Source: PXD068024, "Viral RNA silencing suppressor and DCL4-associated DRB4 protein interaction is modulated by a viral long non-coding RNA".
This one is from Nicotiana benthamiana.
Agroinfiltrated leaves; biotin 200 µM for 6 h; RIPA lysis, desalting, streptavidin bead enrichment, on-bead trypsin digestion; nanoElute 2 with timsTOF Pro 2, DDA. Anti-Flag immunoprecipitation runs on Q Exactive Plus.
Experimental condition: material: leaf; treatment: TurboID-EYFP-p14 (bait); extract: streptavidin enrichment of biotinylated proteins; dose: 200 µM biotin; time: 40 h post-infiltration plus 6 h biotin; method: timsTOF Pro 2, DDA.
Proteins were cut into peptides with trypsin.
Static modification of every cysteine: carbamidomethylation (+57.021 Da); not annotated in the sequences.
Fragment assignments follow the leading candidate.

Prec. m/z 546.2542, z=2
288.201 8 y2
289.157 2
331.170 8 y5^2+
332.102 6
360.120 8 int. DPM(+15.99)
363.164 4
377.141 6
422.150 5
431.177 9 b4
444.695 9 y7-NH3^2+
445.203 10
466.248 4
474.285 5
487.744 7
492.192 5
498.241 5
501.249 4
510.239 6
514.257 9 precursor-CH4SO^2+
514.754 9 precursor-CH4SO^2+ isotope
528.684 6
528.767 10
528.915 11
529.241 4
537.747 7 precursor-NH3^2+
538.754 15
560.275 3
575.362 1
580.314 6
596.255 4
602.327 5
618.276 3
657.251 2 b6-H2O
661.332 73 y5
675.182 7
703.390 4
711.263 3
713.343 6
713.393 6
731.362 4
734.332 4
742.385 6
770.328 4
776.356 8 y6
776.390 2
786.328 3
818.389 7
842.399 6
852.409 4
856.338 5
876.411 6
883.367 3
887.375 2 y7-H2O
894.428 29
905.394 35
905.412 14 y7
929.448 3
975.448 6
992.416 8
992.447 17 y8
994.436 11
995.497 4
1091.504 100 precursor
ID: VSEDPM(+15.99)ELR
Estimated probability: 99%
Runners-up: none
Modifications: oxidation on M6
Theoretical neutral mass: 1090.4965 Da
Matched intensity: 48%
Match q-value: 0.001
Neutral mass: 1090.494 Da
Stretches of unproven order: P5-E7, L8-R9